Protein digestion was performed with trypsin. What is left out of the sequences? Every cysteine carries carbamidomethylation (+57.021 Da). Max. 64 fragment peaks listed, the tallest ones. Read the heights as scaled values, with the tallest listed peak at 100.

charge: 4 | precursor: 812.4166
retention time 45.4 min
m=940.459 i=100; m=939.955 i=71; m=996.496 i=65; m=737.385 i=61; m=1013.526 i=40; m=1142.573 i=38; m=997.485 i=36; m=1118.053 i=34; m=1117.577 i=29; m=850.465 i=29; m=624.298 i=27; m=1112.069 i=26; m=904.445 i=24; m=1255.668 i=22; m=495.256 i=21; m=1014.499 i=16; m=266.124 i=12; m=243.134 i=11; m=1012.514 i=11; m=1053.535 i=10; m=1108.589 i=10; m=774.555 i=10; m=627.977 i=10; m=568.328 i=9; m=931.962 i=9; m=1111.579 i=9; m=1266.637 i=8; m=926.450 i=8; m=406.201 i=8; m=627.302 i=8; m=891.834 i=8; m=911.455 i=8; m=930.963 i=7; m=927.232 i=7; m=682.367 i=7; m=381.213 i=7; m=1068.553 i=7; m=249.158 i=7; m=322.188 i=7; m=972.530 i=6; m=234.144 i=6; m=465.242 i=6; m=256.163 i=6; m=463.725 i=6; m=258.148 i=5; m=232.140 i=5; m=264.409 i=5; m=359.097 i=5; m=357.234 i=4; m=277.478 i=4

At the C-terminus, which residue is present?
K (lysine).

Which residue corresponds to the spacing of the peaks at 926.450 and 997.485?
The gap is 71.035, which matches alanine (A), residue mass 71.037.

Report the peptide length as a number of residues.
Length: 28 residues.

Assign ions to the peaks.
- 234.144: y(2)
- 381.213: y(3)
- 495.256: y(4)
- 624.298: y(5)
- 737.385: y(6)
- 850.465: y(7)
- 1013.526: y(8)
- 1142.573: y(9)
- 1255.668: y(10)
- 322.188: b(3)
- 568.328: b(5)
- 682.367: b(6)
- 406.201: b(7)^2
- 926.450: b(8)
- 463.725: b(8)^2
- 997.485: b(9)
- 904.445: b(16)^2
- 939.955: b(17)^2
- 996.496: b(18)^2
- 1117.577: b(20)^2
- 1068.553: y(18)-NH3^2
- 930.963: b(17)-H2O^2
- 243.134: int IE
- 940.459: b(17)^2 M+1

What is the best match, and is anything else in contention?
1. HAIFVNEDAPNLRDTNAIIEYILENFSK 99%